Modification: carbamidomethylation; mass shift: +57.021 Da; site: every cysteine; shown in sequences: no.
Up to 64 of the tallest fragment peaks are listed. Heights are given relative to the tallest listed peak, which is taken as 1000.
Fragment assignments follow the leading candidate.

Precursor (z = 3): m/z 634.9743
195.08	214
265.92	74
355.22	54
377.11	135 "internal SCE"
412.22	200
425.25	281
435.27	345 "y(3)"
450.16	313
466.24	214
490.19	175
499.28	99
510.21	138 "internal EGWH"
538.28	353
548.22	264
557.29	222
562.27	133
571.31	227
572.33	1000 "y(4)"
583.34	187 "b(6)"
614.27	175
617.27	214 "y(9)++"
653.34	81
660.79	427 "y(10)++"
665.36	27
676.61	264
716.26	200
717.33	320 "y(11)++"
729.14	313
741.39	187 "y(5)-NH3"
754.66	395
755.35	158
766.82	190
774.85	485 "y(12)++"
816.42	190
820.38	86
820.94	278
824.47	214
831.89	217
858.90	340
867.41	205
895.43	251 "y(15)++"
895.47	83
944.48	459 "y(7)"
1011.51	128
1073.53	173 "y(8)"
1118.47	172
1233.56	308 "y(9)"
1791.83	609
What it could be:
1. LGALDLSCEEGWHLFR (confidence 0.99)
Elemental formula: C85H127N23O25S
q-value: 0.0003
Precursor neutral mass: 1901.901 Da
Order not fixed by the main ion series: G2-L4, E10-W12, L14-R16

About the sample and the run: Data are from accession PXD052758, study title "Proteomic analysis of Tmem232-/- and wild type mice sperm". organism=Mus musculus. Conditions of this sample: material: sperm from caudal epididymis; time: 8 weeks old; multiplexed genotypes: Tmem232 knockout and wild type. Protein cleavage by trypsin. These spectra were measured on timsTOF Pro. Peaks come from MaxQuant's processed lists, in which most multiply charged fragments are given as 1+.